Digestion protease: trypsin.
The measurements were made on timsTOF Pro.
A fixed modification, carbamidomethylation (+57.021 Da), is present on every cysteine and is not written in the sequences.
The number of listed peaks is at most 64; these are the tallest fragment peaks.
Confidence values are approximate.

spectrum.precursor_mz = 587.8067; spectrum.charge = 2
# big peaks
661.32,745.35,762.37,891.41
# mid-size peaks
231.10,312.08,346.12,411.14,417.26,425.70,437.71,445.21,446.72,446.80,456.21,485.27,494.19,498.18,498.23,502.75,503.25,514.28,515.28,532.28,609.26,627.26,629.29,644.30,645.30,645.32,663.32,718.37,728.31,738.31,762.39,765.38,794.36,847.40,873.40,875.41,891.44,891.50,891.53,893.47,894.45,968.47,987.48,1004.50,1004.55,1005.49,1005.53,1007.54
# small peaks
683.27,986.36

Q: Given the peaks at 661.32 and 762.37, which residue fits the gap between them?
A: Measured gap 101.05 versus residue mass 101.05: a match to threonine (T).

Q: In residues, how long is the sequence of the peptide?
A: 10 amino acid residues.

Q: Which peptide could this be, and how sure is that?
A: GILETEDKNR
Assignment confidence: 99%

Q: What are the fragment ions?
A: 417.26 = y3 | 532.28 = y4 | 661.32 = y5 | 762.37 = y6 | 891.41 = y7 | 1004.50 = y8 | 502.75 = y8²⁺ | 514.28 = b5 | 644.30 = y5-NH3 | 745.35 = y6-NH3 | 873.40 = y7-H2O | 987.48 = y8-NH3 | 231.10 = int. ET

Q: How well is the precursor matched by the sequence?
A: A theoretical m/z of 587.8068 puts the error at -0.1 ppm.